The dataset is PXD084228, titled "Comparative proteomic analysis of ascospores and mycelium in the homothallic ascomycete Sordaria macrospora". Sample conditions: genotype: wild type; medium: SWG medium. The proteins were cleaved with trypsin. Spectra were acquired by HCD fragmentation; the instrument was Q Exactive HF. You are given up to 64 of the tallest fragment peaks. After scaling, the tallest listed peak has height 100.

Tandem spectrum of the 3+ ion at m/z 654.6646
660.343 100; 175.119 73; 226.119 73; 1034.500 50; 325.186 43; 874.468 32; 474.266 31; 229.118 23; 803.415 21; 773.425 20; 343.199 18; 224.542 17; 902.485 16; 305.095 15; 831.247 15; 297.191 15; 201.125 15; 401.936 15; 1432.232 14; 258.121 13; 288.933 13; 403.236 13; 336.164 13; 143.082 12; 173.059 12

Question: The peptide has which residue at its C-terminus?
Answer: R, arginine.

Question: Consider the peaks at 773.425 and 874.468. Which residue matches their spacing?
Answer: Difference 101.043, in line with threonine (T) (residue mass 101.048).

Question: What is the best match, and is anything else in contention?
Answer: AATVVSAEAQC[+57.0215]TLWALDR
Probability correct: 99%

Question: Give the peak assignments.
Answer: b2 = 143.082, y1 = 175.119, int. TV = 201.125, b3-H2O = 226.119, int. LD = 229.118, int. WA = 258.121, b4-H2O = 325.186, b4 = 343.199, y3 = 403.236, y4 = 474.266, y5 = 660.343, y6 = 773.425, y7 = 874.468, y8 = 1034.500

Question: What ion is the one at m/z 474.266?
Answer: The signal at m/z 474.266 is annotated y4: the last 4 residues (ALDR), charge 1+.